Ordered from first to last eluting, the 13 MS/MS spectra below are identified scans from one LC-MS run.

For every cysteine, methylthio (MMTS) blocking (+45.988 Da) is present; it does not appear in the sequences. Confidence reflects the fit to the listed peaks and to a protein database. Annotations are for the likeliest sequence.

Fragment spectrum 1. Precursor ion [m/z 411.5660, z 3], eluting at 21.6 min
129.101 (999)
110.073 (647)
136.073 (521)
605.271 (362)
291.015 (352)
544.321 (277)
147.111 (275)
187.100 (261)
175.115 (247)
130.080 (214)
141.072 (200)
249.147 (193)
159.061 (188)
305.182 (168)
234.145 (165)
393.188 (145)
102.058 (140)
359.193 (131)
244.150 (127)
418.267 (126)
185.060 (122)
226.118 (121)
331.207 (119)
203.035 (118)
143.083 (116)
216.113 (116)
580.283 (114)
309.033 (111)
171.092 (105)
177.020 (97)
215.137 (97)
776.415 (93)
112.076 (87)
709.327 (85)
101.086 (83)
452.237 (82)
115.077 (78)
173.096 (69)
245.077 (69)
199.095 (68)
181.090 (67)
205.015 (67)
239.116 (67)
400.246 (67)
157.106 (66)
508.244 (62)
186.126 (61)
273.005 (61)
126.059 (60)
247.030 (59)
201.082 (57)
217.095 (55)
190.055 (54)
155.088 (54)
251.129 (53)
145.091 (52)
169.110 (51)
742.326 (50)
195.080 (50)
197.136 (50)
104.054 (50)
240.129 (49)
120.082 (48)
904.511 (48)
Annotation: 147.111 -> y_1 | 234.145 -> y_2 | 305.182 -> y_3 | 418.267 -> y_4 | 776.415 -> y_7 | 904.511 -> y_8 | 129.101 -> y_1-H2O
Top candidate: NTIKDDKIASK, probability 90%
PTMs: none
Theoretical neutral mass: 1231.6772 Da
Precursor error: -0.8 ppm
Precursor neutral mass: 1231.676 Da

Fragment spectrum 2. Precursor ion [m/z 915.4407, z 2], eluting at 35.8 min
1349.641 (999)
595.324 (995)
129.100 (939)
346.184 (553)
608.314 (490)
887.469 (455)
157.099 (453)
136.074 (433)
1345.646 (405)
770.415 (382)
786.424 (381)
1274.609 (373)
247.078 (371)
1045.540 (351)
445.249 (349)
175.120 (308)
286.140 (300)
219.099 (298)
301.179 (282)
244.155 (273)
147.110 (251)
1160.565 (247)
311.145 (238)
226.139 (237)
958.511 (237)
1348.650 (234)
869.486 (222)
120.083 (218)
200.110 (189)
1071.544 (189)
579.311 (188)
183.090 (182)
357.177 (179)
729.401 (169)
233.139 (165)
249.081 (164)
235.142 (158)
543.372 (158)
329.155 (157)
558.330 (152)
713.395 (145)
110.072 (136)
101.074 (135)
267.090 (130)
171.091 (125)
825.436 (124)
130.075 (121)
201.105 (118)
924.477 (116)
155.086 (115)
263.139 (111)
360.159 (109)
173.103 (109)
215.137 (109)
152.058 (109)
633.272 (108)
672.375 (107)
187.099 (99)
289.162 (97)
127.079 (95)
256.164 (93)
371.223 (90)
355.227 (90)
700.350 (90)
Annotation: 289.162 -> y_3 | 346.184 -> y_4 | 445.249 -> y_5 | 672.375 -> y_8 | 729.401 -> y_9 | 786.424 -> y_10 | 887.469 -> y_11 | 958.511 -> y_12 | 1045.540 -> y_13 | 1160.565 -> y_14 | 1274.609 -> y_15 | 1345.646 -> y_16 | 157.099 -> b_2 | 286.140 -> b_3 | 357.177 -> b_4 | 329.155 -> y_4-NH3 | 129.100 -> a_2 | 256.164 -> internal-VVG
Top candidate: GVEAQANDSATGGGAVVGGRG, probability 99%
PTMs: none
Theoretical neutral mass: 1828.8664 Da
Precursor error: +0.3 ppm
Precursor neutral mass: 1828.867 Da

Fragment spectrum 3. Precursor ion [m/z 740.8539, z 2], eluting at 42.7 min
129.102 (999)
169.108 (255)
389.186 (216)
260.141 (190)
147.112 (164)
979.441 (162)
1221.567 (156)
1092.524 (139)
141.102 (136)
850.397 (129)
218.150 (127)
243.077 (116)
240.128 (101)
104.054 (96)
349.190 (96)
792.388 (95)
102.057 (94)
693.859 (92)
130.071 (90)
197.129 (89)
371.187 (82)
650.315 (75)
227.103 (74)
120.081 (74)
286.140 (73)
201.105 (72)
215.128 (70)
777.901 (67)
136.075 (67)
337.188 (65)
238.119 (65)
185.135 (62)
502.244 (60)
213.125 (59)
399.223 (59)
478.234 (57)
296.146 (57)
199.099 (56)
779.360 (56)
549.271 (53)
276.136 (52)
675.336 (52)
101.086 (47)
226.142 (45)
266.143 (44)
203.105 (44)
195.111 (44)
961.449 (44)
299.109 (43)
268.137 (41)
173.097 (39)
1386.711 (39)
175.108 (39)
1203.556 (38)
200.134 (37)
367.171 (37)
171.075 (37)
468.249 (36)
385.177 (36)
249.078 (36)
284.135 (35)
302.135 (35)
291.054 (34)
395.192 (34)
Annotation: 147.112 -> y_1 | 218.150 -> y_2 | 349.190 -> y_3 | 478.234 -> y_4 | 549.271 -> y_5 | 650.315 -> y_6 | 779.360 -> y_7 | 850.397 -> y_8 | 979.441 -> y_9 | 1092.524 -> y_10 | 1221.567 -> y_11 | 675.336 -> y_12²⁺ | 260.141 -> b_2 | 389.186 -> b_3 | 502.244 -> b_9²⁺ | 129.102 -> y_1-H2O | 1203.556 -> y_11-H2O | 302.135 -> internal-AET | 104.054 -> imm. M
Top candidate: MKEIEAETAEMAK, probability 99%
PTMs: none
Theoretical neutral mass: 1479.6949 Da
Precursor error: -1.1 ppm
Precursor neutral mass: 1479.693 Da

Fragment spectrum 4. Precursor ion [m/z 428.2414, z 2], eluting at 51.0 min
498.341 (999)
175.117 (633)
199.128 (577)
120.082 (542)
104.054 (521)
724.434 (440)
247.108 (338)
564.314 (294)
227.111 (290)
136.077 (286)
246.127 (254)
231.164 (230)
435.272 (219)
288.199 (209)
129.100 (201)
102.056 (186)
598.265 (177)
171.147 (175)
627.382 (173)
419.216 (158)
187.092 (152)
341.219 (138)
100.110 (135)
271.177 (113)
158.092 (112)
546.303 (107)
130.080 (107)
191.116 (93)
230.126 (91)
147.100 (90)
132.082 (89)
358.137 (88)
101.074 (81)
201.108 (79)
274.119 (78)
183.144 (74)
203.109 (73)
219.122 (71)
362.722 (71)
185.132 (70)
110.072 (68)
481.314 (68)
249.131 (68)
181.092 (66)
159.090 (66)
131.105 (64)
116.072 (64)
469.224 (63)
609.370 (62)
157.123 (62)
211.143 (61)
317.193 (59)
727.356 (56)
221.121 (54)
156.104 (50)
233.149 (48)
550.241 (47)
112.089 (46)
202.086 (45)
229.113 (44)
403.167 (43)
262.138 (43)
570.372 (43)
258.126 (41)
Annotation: 175.117 -> y_1 | 288.199 -> y_2 | 498.341 -> y_4 | 627.382 -> y_5 | 724.434 -> y_6 | 362.722 -> y_6²⁺ | 358.137 -> b_3 | 158.092 -> y_1-NH3 | 271.177 -> y_2-NH3 | 481.314 -> y_4-NH3 | 609.370 -> y_5-H2O | 201.108 -> a_2 | 102.056 -> imm. E | 104.054 -> imm. M
Top candidate: MPEPIIR, probability 98%
PTMs: none
Theoretical neutral mass: 854.4684 Da
Precursor error: -0.2 ppm
Precursor neutral mass: 854.468 Da

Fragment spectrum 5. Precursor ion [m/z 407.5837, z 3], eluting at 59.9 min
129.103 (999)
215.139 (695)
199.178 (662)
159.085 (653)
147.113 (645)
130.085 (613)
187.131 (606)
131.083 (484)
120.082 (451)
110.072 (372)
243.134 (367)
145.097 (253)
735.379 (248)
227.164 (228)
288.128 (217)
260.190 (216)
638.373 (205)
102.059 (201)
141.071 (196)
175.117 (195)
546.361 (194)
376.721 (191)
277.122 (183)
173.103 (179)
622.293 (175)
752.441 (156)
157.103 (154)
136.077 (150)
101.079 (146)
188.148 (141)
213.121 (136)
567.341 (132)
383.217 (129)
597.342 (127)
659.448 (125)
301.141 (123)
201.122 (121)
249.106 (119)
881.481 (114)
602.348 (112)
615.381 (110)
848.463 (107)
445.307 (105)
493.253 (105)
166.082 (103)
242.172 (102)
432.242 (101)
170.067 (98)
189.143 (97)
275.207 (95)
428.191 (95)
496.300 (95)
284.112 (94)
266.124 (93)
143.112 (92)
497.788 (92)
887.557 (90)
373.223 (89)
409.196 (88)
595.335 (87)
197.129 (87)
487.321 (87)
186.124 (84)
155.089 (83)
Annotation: 147.113 -> y_1 | 487.321 -> y_4 | 615.381 -> y_5 | 752.441 -> y_6 | 376.721 -> y_6²⁺ | 881.481 -> y_7 | 497.788 -> y_8²⁺ | 848.463 -> b_7 | 129.103 -> y_1-H2O | 130.085 -> y_1-NH3 | 432.242 -> y_7-H2O²⁺ | 199.178 -> a_2 | 493.253 -> internal-HQNI | 110.072 -> imm. H
Top candidate: ILLEHQNILK, probability 99%
PTMs: none
Theoretical neutral mass: 1219.7289 Da
Precursor error: +0.3 ppm
Precursor neutral mass: 1219.729 Da

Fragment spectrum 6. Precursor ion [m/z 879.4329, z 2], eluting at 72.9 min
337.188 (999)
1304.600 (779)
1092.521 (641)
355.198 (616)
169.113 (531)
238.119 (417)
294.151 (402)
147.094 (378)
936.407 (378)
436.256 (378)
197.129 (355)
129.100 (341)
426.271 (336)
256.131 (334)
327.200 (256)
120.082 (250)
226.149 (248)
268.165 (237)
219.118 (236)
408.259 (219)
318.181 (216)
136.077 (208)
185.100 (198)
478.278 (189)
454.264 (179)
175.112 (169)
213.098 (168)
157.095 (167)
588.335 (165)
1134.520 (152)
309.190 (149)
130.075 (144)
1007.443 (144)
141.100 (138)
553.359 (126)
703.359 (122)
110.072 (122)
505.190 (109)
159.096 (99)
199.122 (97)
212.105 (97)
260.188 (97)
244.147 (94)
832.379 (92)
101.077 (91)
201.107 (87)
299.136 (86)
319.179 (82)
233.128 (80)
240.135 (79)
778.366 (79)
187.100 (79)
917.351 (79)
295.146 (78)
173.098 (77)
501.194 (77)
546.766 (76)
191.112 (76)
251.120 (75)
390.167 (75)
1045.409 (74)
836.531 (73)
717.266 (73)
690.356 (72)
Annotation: 588.335 -> y_5 | 703.359 -> y_6 | 1092.521 -> y_9 | 546.766 -> y_9²⁺ | 1304.600 -> y_11 | 197.129 -> b_2 | 268.165 -> b_3 | 355.198 -> b_4 | 454.264 -> b_5 | 337.188 -> b_4-H2O | 436.256 -> b_5-H2O | 327.200 -> a_4 | 426.271 -> a_5 | 238.119 -> internal-PAS-H2O | 256.131 -> internal-PAS | 390.167 -> internal-PYE | 505.190 -> internal-DPYE | 136.077 -> imm. Y
Top candidate: VPASVPDPYEDAEQLK, probability 90%
PTMs: none
Theoretical neutral mass: 1756.8519 Da
Precursor error: -0.4 ppm
Precursor neutral mass: 1756.851 Da

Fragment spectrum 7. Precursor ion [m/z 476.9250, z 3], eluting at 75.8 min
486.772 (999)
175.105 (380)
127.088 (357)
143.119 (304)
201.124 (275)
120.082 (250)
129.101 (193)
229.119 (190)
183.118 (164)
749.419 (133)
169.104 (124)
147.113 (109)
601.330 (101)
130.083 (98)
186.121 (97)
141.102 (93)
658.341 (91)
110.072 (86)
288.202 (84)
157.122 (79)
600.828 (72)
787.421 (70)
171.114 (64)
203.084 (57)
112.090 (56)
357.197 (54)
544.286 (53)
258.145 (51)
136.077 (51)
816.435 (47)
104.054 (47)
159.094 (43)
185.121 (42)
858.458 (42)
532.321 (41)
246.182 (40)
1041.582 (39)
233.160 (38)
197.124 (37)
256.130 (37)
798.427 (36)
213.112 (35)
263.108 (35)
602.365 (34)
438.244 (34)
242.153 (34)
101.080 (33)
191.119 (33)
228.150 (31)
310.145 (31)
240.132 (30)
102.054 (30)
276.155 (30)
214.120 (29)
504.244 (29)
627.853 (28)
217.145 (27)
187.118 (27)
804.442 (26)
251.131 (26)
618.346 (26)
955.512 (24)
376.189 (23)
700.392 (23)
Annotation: 618.346 -> y_4 | 804.442 -> y_6 | 438.244 -> y_7²⁺ | 486.772 -> y_8²⁺ | 544.286 -> y_9²⁺ | 600.828 -> y_10²⁺ | 658.341 -> y_11²⁺ | 229.119 -> b_2 | 700.392 -> y_5-NH3 | 787.421 -> y_6-NH3 | 858.458 -> y_7-NH3 | 955.512 -> y_8-NH3 | 201.124 -> a_2 | 256.130 -> internal-PAS | 258.145 -> internal-ASV | 159.094 -> imm. W | 601.330 -> y_10²⁺ isotope
Top candidate: LDIDPASVTWRR, probability 99%
PTMs: none
Theoretical neutral mass: 1427.7521 Da
Precursor error: +0.7 ppm
Precursor neutral mass: 1427.753 Da

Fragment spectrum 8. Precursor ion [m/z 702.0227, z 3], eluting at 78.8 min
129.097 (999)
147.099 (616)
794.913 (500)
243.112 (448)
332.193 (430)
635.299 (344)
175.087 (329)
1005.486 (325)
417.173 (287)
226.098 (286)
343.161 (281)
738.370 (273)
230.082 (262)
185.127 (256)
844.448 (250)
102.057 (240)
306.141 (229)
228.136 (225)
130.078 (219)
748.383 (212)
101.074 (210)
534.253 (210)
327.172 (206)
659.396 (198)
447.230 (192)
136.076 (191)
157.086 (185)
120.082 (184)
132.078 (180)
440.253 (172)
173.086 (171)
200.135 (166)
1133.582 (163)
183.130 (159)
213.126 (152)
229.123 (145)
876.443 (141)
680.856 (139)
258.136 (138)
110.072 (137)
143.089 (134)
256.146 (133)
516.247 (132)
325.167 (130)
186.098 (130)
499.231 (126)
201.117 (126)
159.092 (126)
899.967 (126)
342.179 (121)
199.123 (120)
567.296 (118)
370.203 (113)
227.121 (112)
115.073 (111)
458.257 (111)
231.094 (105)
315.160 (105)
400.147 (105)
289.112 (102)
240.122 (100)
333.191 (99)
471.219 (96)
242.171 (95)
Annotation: 332.193 -> y_3 | 534.253 -> y_5 | 635.299 -> y_6 | 748.383 -> y_7 | 876.443 -> y_8 | 1005.486 -> y_9 | 1133.582 -> y_10 | 567.296 -> y_10²⁺ | 680.856 -> y_12²⁺ | 738.370 -> y_13²⁺ | 794.913 -> y_14²⁺ | 844.448 -> y_15²⁺ | 289.112 -> b_3 | 417.173 -> b_4 | 516.247 -> b_5 | 899.967 -> y_16-NH3²⁺ | 400.147 -> b_4-NH3 | 342.179 -> internal-NQV | 343.161 -> internal-IDN | 102.057 -> imm. E
Top candidate: SSNQVIDNLKEQLTSDGQK, probability 99%
PTMs: none
Theoretical neutral mass: 2103.0444 Da
Precursor error: +0.9 ppm
Precursor neutral mass: 2103.046 Da

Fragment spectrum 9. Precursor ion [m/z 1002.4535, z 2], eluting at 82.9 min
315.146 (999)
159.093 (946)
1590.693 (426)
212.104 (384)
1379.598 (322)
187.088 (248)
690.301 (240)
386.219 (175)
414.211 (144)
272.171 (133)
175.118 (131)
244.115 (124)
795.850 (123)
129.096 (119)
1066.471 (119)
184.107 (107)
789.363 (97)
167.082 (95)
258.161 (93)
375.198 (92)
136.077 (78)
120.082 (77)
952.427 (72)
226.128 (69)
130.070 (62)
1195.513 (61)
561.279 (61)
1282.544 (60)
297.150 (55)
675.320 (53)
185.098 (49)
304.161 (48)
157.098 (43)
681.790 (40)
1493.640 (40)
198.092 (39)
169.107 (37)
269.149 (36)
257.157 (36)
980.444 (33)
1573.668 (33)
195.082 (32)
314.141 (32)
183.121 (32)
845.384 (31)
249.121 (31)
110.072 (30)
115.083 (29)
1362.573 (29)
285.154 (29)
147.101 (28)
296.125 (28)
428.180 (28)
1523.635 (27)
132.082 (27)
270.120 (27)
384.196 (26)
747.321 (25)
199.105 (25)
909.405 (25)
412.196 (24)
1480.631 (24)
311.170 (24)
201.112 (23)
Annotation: 175.118 -> y_1 | 304.161 -> y_2 | 375.198 -> y_3 | 561.279 -> y_4 | 675.320 -> y_5 | 789.363 -> y_6 | 952.427 -> y_7 | 1066.471 -> y_8 | 1195.513 -> y_9 | 1282.544 -> y_10 | 1379.598 -> y_11 | 690.301 -> y_11²⁺ | 1493.640 -> y_12 | 747.321 -> y_12²⁺ | 1590.693 -> y_13 | 795.850 -> y_13²⁺ | 845.384 -> y_14²⁺ | 315.146 -> b_3 | 414.211 -> b_4 | 1362.573 -> y_11-NH3 | 681.790 -> y_11-NH3²⁺ | 1573.668 -> y_13-NH3 | 386.219 -> a_4 | 184.107 -> internal-PN-CO | 212.104 -> internal-PN | 311.170 -> internal-VPN | 428.180 -> internal-NPSE | 136.077 -> imm. Y | 159.093 -> imm. W
Top candidate: AGWVPNPSENYNNWAER, probability 99%
PTMs: none
Theoretical neutral mass: 2002.8922 Da
Precursor error: +0.1 ppm
Precursor neutral mass: 2002.892 Da

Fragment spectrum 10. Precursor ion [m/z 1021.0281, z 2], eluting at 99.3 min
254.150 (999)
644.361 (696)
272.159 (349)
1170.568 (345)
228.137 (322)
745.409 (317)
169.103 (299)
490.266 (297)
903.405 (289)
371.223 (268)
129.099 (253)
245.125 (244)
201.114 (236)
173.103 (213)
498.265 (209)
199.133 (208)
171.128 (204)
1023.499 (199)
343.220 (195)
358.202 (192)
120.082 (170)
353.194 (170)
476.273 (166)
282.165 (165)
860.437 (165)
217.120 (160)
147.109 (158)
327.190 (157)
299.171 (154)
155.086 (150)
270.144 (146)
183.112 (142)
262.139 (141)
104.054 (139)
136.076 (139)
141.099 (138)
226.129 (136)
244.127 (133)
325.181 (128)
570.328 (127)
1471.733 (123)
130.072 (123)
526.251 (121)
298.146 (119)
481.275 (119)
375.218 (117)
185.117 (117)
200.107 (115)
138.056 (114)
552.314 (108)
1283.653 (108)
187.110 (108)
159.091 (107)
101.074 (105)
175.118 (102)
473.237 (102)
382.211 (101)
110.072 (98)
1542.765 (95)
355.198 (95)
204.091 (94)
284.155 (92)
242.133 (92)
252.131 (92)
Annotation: 262.139 -> y_2 | 476.273 -> y_4 | 644.361 -> y_6 | 745.409 -> y_7 | 860.437 -> y_8 | 1023.499 -> y_9 | 1170.568 -> y_10 | 1283.653 -> y_11 | 1471.733 -> y_13 | 1542.765 -> y_14 | 272.159 -> b_3 | 570.328 -> b_6 | 244.127 -> y_2-H2O | 358.202 -> y_3-NH3 | 254.150 -> b_3-H2O | 481.275 -> b_5-H2O | 552.314 -> b_6-H2O | 270.144 -> internal-TPA | 299.171 -> internal-VQA | 120.082 -> imm. F | 136.076 -> imm. Y
Top candidate: ATVVQASTIFYDTPATLDK, probability 99%
PTMs: none
Theoretical neutral mass: 2040.0415 Da
Precursor error: +0.1 ppm
Precursor neutral mass: 2040.042 Da

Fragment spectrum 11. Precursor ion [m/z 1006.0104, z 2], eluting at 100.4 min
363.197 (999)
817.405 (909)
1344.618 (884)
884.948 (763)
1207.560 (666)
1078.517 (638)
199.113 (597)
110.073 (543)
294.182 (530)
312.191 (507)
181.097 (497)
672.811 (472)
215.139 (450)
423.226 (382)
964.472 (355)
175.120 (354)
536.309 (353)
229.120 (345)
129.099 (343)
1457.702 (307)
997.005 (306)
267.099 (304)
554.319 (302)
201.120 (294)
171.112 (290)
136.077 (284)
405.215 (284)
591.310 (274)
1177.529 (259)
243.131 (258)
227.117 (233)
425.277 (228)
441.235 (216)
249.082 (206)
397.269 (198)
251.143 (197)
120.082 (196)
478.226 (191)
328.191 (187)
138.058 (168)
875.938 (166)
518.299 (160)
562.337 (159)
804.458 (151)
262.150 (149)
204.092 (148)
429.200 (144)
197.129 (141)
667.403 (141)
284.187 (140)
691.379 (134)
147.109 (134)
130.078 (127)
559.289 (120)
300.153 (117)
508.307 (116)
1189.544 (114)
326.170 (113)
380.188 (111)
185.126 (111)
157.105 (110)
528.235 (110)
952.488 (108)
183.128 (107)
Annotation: 175.120 -> y_1 | 262.150 -> y_2 | 363.197 -> y_3 | 478.226 -> y_4 | 591.310 -> y_5 | 817.405 -> y_7 | 964.472 -> y_8 | 1078.517 -> y_9 | 1207.560 -> y_10 | 1344.618 -> y_11 | 672.811 -> y_11²⁺ | 1457.702 -> y_12 | 884.948 -> y_15²⁺ | 243.131 -> b_2 | 441.235 -> b_4 | 554.319 -> b_5 | 667.403 -> b_6 | 804.458 -> b_7 | 1189.544 -> y_10-H2O | 875.938 -> y_15-H2O²⁺ | 423.226 -> b_4-H2O | 536.309 -> b_5-H2O | 215.139 -> a_2 | 312.191 -> a_3 | 997.005 -> prec-H2O²⁺ | 229.120 -> internal-LD | 425.277 -> internal-LPTL | 562.337 -> internal-PTLLH | 691.379 -> internal-PTLLHE | 110.073 -> imm. H | 120.082 -> imm. F
Top candidate: ELPTLLHENFPELDTSR, probability 99%
PTMs: none
Theoretical neutral mass: 2010.0058 Da
Precursor error: +0.2 ppm
Precursor neutral mass: 2010.006 Da

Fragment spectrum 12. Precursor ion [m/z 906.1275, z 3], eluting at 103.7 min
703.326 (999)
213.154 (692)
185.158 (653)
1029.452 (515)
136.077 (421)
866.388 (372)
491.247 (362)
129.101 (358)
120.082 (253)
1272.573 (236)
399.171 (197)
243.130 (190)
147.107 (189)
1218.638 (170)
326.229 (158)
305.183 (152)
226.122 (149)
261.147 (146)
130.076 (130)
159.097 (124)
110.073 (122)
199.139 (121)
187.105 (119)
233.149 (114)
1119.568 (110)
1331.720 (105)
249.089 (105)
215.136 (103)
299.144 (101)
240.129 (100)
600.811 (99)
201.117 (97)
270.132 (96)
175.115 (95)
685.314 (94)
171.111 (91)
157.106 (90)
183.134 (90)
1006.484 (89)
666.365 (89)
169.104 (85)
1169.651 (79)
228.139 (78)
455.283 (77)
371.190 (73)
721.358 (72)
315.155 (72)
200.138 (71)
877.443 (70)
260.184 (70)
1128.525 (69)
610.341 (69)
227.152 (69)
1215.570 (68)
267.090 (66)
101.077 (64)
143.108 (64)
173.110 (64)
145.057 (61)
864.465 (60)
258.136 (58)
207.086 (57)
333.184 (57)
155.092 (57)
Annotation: 305.183 -> y_3 | 491.247 -> y_5 | 703.326 -> y_7 | 866.388 -> y_8 | 1029.452 -> y_9 | 1128.525 -> y_10 | 1272.573 -> y_12 | 455.283 -> b_4 | 1218.638 -> b_11 | 1331.720 -> b_12 | 666.365 -> b_12²⁺ | 129.101 -> y_1-H2O | 200.138 -> y_2-H2O | 685.314 -> y_7-H2O | 600.811 -> b_11-H2O²⁺ | 136.077 -> imm. Y
Top candidate: IVLEGVDKYSNLIGSVYYPDGESAK, probability 90%
PTMs: none
Theoretical neutral mass: 2715.3643 Da
Precursor error: -1.3 ppm
Precursor neutral mass: 2715.361 Da

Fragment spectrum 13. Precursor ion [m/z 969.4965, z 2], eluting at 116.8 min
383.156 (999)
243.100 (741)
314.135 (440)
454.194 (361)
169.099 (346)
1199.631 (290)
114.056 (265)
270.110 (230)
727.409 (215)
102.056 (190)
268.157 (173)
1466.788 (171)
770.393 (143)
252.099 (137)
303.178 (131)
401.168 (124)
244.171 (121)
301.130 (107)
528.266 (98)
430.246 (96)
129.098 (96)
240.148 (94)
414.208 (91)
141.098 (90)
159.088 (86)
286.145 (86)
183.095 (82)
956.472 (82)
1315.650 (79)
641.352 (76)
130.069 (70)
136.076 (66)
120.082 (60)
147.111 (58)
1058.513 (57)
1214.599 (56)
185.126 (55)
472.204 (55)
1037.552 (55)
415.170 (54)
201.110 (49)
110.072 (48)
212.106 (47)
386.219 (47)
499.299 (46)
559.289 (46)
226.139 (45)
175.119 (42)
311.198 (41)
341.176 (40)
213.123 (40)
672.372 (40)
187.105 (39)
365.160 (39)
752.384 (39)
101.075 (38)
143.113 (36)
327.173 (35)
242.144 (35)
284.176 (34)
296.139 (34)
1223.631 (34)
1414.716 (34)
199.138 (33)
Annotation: 147.111 -> y_1 | 430.246 -> y_3 | 559.289 -> y_4 | 672.372 -> y_5 | 1199.631 -> y_10 | 1466.788 -> y_13 | 114.056 -> b_1 | 243.100 -> b_2 | 314.135 -> b_3 | 401.168 -> b_4 | 472.204 -> b_5 | 383.156 -> b_4-H2O | 454.194 -> b_5-H2O | 286.145 -> a_3 | 169.099 -> internal-AP | 528.266 -> internal-PSTEL | 641.352 -> internal-PSTELL | 102.056 -> imm. E
Top candidate: [Acetyl]-AEASAPAVPSTELLEWPK, probability 99%
PTMs: acetylation on the N-terminus
Theoretical neutral mass: 1936.9782 Da
Precursor error: +0.1 ppm
Precursor neutral mass: 1936.978 Da

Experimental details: Species of origin: Solanum tuberosum. Conditions of this sample: material: tuber tissue. Protein digestion was performed with trypsin. Spectra from Q Exactive.